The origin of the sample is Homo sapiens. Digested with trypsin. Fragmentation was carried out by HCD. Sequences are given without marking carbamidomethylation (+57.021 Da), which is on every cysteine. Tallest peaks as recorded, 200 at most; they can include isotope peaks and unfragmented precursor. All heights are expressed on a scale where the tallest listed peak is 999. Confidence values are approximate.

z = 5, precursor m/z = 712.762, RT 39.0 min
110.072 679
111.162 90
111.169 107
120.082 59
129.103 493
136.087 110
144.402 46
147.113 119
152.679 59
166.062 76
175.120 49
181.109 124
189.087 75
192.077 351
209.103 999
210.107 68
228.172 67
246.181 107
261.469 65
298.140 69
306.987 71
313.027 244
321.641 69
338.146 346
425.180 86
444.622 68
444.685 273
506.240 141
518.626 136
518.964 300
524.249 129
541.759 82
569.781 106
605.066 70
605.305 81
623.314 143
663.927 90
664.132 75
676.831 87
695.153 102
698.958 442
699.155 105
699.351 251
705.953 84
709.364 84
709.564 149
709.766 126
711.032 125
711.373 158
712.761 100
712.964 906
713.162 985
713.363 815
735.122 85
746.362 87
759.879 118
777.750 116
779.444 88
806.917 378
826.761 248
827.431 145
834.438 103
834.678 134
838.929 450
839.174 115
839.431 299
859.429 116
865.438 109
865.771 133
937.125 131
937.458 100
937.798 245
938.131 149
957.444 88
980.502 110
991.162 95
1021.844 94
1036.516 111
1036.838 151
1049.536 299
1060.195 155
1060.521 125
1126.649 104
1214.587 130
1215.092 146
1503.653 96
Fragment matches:
m/z 147.113: y1 +K
m/z 246.181: y2 +V
m/z 779.444: y7
m/z 1126.649: y10 +HPL
m/z 518.626: y13+++ +RRD
m/z 711.032: y18+++
m/z 777.750: y20+++ +SL
m/z 826.761: y21+++ +F
m/z 937.125: y24+++ +SED
m/z 209.103: b2 +AH
m/z 338.146: b3 +E
m/z 425.180: b4 +S
m/z 524.249: b5 +V
m/z 623.314: b6 +V
m/z 541.759: b10++
m/z 129.103: y1-H2O
m/z 228.172: y2-H2O
m/z 506.240: b5-H2O
m/z 605.305: b6-H2O
m/z 181.109: a2
m/z 709.364: parent-NH3^5
m/z 712.761: parent^5
m/z 110.072: immonium H
m/z 120.082: immonium F
m/z 210.107: b2 isotope
m/z 709.564: parent-NH3^5 isotope
m/z 709.766: parent-NH3^5 2nd isotope
m/z 937.458: y24+++ isotope
m/z 937.798: y24+++ 2nd isotope
m/z 938.131: y24+++ 3rd isotope
Hits:
- AHESVVKSEDFSLPAYMDRRDHPLPEVAHVK - fairly high
Mods: none
Formula: C157H243N45O48S
Theoretical neutral mass: 3558.7678 Da
Protein: Cytochrome c oxidase subunit 4 isoform 1, mitochondrial (COX4I1, P13073)
Protein's organism: Homo sapiens
Measured neutral mass: 3558.774 Da
Residues the ladder does not order: A1-H2, S8-D10, S12-L13, P14-D18, R19-D21, H22-L24, P25-H29